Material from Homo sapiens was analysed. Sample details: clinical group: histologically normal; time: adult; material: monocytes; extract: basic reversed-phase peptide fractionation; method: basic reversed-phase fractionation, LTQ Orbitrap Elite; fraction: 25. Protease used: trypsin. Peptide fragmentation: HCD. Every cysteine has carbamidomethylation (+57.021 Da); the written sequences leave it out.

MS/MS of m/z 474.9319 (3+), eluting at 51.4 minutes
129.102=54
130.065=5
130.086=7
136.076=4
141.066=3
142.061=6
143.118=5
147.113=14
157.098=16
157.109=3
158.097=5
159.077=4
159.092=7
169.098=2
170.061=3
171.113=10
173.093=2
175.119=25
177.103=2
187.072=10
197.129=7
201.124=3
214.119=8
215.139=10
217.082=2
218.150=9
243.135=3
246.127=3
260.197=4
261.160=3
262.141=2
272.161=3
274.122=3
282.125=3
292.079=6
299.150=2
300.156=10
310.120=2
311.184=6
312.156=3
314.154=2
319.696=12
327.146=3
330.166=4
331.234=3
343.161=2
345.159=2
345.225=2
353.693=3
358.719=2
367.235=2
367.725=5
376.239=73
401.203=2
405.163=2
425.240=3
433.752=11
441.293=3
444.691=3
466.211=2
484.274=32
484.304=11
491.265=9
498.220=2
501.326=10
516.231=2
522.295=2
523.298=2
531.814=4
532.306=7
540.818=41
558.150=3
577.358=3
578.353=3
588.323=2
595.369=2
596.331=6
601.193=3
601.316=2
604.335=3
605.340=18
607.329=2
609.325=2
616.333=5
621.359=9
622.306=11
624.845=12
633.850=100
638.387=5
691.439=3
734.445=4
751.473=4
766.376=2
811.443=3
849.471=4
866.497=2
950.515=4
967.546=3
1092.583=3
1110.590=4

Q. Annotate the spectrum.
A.
- a1, 129.10
- internal GL-28, 143.12
- b1, 157.10
- y1-18, 157.11
- internal GE-28, 159.08
- internal GL, 171.11
- y1, 175.12
- internal GE, 187.07
- internal LT-18, 197.13
- b2, 214.12
- internal LT, 215.14
- internal TD, 217.08
- internal EL, 243.14
- internal GEL, 300.16
- y5-17^2, 311.18
- internal LTD-18, 312.16
- y5^2, 319.70
- internal LTD, 330.17
- b3, 343.16
- y6-17^2, 367.73
- y6^2, 376.24
- internal GELT, 401.20
- y7-17^2, 425.24
- y7^2, 433.75
- y8^2, 484.27
- y4-17, 484.30
- y4, 501.33
- y9-18^2, 531.81
- y9-17^2, 532.31
- y9^2, 540.82
- y10-18^2, 596.33
- y10^2, 605.34
- y5-17, 621.36
- b11^2, 624.85
- y11^2, 633.85
- y5, 638.39
- y6-17, 734.45
- y6, 751.47
- y7-17, 849.47
- y7, 866.50
- y8-17, 950.52
- y8, 967.55

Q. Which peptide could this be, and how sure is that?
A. [Carbamyl]-LGELTDLHGLRR
Probability correct: 0.99

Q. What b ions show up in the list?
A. b1, b2, b3 and b11.